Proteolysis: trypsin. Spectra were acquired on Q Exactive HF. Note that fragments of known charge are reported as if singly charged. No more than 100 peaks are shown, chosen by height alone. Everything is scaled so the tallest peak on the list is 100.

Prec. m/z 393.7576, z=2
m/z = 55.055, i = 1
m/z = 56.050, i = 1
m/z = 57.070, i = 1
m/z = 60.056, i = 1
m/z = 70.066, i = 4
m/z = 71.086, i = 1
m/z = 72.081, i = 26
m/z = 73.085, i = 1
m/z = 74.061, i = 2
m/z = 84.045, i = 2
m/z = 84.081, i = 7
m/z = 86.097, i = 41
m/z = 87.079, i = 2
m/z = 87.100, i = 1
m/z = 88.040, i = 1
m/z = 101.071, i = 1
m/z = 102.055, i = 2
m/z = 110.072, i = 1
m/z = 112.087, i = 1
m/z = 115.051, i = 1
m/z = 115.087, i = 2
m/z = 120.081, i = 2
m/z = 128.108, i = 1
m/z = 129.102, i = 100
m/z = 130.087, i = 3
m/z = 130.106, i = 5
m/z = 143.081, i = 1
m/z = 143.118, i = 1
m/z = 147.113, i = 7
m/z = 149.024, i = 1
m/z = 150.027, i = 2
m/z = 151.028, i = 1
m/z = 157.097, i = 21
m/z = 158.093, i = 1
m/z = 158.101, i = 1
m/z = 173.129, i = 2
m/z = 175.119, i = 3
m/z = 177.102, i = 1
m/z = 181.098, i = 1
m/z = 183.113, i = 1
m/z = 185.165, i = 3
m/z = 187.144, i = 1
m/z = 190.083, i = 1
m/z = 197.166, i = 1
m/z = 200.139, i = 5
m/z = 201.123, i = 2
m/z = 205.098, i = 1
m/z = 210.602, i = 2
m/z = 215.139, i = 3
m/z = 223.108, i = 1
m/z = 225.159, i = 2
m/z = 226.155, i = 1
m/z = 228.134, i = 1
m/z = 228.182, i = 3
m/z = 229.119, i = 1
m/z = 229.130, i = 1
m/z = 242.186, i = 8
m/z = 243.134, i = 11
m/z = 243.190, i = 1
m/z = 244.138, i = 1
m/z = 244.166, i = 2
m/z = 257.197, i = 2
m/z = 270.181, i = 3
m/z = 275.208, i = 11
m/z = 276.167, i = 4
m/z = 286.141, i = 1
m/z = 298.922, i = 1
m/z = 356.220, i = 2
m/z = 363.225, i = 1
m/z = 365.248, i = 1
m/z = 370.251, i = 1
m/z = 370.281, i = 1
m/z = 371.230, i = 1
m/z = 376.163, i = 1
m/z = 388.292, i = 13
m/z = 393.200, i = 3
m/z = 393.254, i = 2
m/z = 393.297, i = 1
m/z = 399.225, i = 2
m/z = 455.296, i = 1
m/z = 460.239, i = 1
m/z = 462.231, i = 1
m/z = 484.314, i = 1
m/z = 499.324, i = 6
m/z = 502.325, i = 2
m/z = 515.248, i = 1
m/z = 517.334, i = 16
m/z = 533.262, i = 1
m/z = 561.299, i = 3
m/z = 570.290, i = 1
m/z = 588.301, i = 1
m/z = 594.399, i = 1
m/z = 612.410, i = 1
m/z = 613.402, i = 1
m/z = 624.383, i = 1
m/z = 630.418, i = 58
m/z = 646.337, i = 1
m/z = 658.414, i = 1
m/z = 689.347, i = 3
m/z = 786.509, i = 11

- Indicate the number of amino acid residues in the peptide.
  7 residues.

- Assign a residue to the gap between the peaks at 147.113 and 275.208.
  A difference of 128.095 is observed; it matches lysine (K), residue mass 128.095.

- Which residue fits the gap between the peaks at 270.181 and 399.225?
  The observed gap, 129.044, agrees with the residue mass of glutamate (E), 129.043.

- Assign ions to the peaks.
  147.113,y1+ +K
275.208,y2+ +K
388.292,y3+ +I
517.334,y4+ +E
630.418,y5+ +L
365.248,y6++ +V
157.097,b2+ +GV
270.181,b3+ +L
399.225,b4+ +E
130.087,y1-NH3+
257.197,y2-H2O+
370.281,y3-H2O+
499.324,y4-H2O+
612.410,y5-H2O+
129.102,a2+
242.186,a3+
371.230,a4+
786.509,precursor+
215.139,internal-LE-CO
243.134,internal-LE
356.220,internal-LEI
484.314,internal-LEIK
72.081,imm. V
84.045,imm. E-H2O
84.081,imm. K-NH3
86.097,imm. L/I
102.055,imm. E
73.085,imm. V iso1
87.100,imm. L/I iso1
130.106,a2+ iso1
158.101,b2+ iso1
243.190,a3+ iso1
244.138,internal-LE iso1

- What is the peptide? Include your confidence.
  GVLEIKK (prob. 0.99)

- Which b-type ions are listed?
  b2, b3 and b4.

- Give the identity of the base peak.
  m/z 129.102 is identified as a2+, representing the first 2 residues (GV), charge 1+, minus CO.